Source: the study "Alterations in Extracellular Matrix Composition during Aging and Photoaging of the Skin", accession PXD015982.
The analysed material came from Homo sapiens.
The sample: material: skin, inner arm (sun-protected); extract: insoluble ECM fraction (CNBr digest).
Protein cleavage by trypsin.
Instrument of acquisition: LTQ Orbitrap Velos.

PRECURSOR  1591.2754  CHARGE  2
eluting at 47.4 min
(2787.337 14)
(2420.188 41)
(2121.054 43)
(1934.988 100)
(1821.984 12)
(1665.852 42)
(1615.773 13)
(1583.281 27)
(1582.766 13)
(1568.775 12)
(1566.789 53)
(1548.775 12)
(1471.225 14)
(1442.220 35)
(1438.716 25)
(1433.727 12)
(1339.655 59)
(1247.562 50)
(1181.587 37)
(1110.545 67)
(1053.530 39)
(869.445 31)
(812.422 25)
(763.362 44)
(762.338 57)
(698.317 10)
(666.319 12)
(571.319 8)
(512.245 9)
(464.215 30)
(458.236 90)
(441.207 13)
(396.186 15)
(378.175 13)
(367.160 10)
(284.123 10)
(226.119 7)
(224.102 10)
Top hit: GPSGPPGPDGNKGEP[Oxidation]GVVGAVGTAGPSGPSGLPGER
Conf.: 40%
Not ruled out: something else, probability 60%
Marked peaks:
ion	m/z
b(3)-H2O	224.102
internal AGP	226.119
internal PGE	284.123
internal PGPD	367.160
b(5)-H2O	378.175
b(5)	396.186
y(4)-NH3	441.207
y(4)	458.236
internal PPGPD	464.215
internal PDGNK	512.245
y(5)	571.319
b(9)	762.338
y(8)	812.422
y(9)	869.445
y(11)	1053.530
y(12)	1110.545
y(13)	1181.587
b(14)	1247.562
y(15)	1339.655
y(16)	1438.716
y(32)^2	1442.220
y(18)-H2O	1548.775
y(18)	1566.789
prec-NH3^2	1582.766
prec-NH3^2 isotope	1583.281
b(18)	1615.773
y(19)	1665.852
y(22)	1934.988
y(24)	2121.054
y(27)	2420.188